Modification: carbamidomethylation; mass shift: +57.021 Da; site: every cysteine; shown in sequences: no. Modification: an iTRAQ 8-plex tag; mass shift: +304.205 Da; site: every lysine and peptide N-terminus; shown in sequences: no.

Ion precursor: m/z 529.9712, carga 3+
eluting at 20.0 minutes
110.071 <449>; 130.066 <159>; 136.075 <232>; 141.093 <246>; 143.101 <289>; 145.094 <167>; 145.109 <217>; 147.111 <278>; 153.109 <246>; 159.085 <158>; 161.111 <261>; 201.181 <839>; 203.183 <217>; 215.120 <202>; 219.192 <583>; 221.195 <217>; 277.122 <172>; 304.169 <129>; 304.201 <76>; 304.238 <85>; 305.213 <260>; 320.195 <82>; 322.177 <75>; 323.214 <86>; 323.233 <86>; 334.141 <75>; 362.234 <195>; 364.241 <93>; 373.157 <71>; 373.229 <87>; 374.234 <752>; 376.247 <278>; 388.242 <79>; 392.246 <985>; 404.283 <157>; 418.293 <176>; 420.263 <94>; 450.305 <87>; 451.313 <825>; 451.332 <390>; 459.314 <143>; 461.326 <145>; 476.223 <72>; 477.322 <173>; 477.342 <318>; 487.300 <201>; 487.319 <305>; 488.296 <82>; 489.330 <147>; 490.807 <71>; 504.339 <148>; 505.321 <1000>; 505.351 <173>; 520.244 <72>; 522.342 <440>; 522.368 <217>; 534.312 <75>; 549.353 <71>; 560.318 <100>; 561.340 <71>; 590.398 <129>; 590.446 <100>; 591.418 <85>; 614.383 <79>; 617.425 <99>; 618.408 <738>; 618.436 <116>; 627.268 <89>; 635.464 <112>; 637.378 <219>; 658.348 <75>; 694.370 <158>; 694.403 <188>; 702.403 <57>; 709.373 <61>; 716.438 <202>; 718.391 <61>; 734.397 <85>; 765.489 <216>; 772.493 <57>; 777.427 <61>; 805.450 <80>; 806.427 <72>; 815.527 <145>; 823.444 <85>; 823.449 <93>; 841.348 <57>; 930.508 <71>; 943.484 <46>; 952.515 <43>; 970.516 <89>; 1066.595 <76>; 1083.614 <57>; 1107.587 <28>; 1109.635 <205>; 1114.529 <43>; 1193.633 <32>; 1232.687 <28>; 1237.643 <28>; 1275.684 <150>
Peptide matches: {"SLIFQ[+0.9840]GDAK": 0.75, "SLIFQGDAK isolated at M+1": 0.20}
Protein match: Agglutinin (Ahy_B09g099017, A0A444XSM6)
Protein positions: 44-52
Species: Arachis hypogaea
Observed mass: 1586.892 Da
Peak identities (top candidate): 451.313 = y1 +K, 522.368 = y2 +A, 637.378 = y3 +D, 694.403 = y4 +G, 823.444 = y5 +Q[+0.9840], 970.516 = y6 +F, 1083.614 = y7 +I, 392.246 = b1 +S, 505.321 = b2 +L, 618.408 = b3 +I, 765.489 = b4 +F, 1066.595 = b7 +Q[+0.9840]GD, 504.339 = y2-H2O, 805.450 = y5-H2O, 806.427 = y5-NH3, 952.515 = y6-H2O, 487.319 = b2-H2O, 364.241 = a1, 477.342 = a2, 590.398 = a3, 334.141 = internal-FQ[+0.9840]G, 305.213 = whole tag

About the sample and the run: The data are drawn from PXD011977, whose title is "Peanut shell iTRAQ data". Biological source: Arachis hypogaea. Conditions of this sample: run type: fraction series; material: shell; extract: high-pH reversed-phase peptide fraction; itraq channels: mixed treatment conditions. Proteolytic enzyme: trypsin. MS used: TripleTOF 5600.